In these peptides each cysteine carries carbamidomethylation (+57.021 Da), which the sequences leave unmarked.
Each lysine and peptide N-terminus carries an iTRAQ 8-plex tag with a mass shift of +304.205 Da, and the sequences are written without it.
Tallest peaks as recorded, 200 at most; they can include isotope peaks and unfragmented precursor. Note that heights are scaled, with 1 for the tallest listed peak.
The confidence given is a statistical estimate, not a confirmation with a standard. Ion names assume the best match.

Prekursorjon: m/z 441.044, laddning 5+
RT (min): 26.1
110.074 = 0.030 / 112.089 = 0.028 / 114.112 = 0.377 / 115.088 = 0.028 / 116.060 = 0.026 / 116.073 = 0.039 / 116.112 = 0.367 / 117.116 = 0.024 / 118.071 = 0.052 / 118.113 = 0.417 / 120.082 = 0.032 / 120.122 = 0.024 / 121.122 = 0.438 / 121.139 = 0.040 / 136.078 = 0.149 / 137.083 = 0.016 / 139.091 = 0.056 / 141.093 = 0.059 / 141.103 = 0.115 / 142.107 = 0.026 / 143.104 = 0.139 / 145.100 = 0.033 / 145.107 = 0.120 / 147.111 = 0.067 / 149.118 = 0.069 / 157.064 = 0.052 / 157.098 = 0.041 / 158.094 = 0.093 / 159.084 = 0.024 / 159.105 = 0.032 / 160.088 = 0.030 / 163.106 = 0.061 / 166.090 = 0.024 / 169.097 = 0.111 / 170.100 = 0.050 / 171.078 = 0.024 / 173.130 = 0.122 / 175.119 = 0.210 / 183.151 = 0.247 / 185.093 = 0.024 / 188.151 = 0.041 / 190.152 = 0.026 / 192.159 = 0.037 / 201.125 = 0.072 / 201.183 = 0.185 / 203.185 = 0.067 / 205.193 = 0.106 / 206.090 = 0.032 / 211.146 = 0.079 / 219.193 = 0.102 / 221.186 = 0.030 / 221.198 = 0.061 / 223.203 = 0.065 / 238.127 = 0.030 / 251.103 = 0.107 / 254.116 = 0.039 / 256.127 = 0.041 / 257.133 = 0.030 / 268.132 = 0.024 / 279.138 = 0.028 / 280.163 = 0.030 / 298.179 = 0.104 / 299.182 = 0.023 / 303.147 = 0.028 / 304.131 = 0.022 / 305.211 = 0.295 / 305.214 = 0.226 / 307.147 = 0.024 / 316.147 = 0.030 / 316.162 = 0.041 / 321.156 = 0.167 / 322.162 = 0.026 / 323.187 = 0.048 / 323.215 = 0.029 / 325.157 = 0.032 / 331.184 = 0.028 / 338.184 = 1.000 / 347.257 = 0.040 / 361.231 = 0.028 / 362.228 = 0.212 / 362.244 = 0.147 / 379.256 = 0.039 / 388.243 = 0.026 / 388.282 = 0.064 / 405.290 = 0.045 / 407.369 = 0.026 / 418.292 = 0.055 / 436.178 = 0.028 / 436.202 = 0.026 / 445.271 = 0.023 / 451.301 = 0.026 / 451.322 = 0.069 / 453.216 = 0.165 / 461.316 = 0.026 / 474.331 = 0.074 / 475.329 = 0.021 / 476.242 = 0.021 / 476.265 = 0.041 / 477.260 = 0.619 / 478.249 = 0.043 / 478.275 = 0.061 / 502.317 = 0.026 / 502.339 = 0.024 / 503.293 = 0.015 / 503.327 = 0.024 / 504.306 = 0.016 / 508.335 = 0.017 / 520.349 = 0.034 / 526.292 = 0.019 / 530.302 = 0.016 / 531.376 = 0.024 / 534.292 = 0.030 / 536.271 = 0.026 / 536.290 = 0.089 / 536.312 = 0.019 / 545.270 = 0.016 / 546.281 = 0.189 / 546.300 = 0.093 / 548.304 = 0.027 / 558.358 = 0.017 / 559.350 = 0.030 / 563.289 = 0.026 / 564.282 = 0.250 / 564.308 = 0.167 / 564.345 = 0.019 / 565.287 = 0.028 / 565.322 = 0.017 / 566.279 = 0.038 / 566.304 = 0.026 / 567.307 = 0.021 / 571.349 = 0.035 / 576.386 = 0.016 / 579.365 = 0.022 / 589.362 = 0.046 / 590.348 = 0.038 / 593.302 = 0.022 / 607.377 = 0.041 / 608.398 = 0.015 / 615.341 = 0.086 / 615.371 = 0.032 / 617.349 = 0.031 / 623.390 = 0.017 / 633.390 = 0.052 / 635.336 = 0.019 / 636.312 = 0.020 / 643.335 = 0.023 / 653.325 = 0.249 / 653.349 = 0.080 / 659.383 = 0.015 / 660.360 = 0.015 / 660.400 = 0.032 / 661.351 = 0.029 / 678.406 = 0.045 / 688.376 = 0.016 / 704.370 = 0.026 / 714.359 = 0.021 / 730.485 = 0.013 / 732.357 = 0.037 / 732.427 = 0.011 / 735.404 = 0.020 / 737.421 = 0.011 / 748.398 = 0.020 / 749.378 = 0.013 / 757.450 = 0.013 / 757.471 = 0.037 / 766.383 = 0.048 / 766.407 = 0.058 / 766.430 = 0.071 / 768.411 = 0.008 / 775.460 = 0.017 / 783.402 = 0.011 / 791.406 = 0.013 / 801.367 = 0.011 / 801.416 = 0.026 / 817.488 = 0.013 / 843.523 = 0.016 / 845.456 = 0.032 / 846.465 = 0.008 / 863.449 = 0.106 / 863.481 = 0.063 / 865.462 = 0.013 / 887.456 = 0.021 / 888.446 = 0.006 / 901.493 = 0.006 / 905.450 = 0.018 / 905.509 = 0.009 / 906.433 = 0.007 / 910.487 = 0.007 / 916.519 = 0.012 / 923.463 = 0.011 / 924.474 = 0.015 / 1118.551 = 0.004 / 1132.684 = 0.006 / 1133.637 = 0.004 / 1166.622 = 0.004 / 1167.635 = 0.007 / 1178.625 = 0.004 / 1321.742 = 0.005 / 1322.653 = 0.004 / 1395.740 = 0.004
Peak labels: 175.119 is y1, 338.184 is y2, 453.216 is y3, 653.325 is y5, 766.407 is y6, 863.449 is y7, 735.404 is y10 2+, 362.228 is b1, 477.260 is b2, 564.282 is b3, 661.351 is b4, 906.433 is b7, 158.094 is y1-NH3, 321.156 is y2-NH3, 436.178 is y3-NH3, 748.398 is y6-H2O, 749.378 is y6-NH3, 845.456 is y7-H2O, 546.281 is b3-H2O, 643.335 is b4-H2O, 714.359 is b5-H2O, 801.416 is b6-H2O, 888.446 is b7-H2O, 1321.742 is b8-NH3, 766.430 is b10-NH3 2+, 536.290 is a3, 141.103 is internal PA-CO, 157.098 is internal SP-CO, 169.097 is internal PA, 173.130 is internal IS-CO, 185.093 is internal SP, 201.125 is internal IS, 256.127 is internal SPA, 316.147 is internal SID, 678.406 is internal ASSK, 775.460 is internal PASSK, 136.078 is imm. Y, 305.211 is intact tag, 114.112 is reporter, 116.112 is reporter, 117.116 is reporter, 118.113 is reporter, 120.122 is reporter, 121.122 is reporter, 142.107 is internal PA-CO M+1, 322.162 is y2-NH3 M+1, 565.287 is b3 M+1, 846.465 is y7-H2O M+1
Top candidate: GDSPASSKPISIDYR
Certainty: 0.99
Not ruled out: none close
PTMs: only the fixed ones | Formula: C82[13C]14H157N25[15N]2O31 | Explained intensity: 52% | Bond coverage: 12 of 14 | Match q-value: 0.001 | Protein match: Fibronectin (FN1, A0ABI7ZUC0) | Location: 1616-1630 | Organism: Felis catus | Observed mass: 2200.184 Da

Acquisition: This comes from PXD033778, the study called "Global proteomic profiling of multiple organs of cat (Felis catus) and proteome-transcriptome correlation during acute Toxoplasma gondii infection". Taxonomy: Felis catus. The sample: time: 7 days post-infection. The sample was digested using trypsin. Data were collected on TripleTOF 5600.